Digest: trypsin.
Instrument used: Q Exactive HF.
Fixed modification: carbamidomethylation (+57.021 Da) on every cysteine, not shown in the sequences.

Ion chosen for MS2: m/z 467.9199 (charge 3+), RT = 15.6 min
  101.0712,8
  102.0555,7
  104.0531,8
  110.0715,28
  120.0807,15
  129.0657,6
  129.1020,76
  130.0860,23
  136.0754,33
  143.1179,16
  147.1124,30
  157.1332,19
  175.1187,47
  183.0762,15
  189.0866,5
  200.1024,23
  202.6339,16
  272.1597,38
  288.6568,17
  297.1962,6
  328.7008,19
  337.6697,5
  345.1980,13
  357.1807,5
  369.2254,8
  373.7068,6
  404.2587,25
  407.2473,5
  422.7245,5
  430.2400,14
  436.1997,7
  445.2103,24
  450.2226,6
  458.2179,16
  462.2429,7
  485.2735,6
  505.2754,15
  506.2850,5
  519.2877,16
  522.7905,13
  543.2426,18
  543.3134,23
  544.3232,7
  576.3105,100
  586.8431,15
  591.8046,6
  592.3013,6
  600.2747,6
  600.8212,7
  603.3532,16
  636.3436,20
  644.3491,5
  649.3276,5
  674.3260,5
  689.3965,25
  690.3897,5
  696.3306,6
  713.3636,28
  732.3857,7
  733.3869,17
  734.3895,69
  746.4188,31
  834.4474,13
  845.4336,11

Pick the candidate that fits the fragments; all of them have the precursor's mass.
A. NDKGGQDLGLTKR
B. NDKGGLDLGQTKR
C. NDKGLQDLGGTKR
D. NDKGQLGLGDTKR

D
Matching b and y ions: 7 for A, 6 for B, 8 for C and 16 for D.

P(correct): 0.99
Explained peaks:
101.0712: imm. Q
175.1187: y(1)
202.6339: y(3)++
288.6568: y(5)++
345.1980: y(6)++
357.1807: b(7)++
373.7068: y(7)++
404.2587: y(3)
462.2429: precursor-NH3+++
485.2735: y(9)-H2O++
519.2877: y(4)
522.7905: y(10)++
543.2426: b(5)
576.3105: y(5)
586.8431: y(11)++
644.3491: y(12)++
689.3965: y(6)
696.3306: b(7)-NH3
713.3636: b(7)
746.4188: y(7)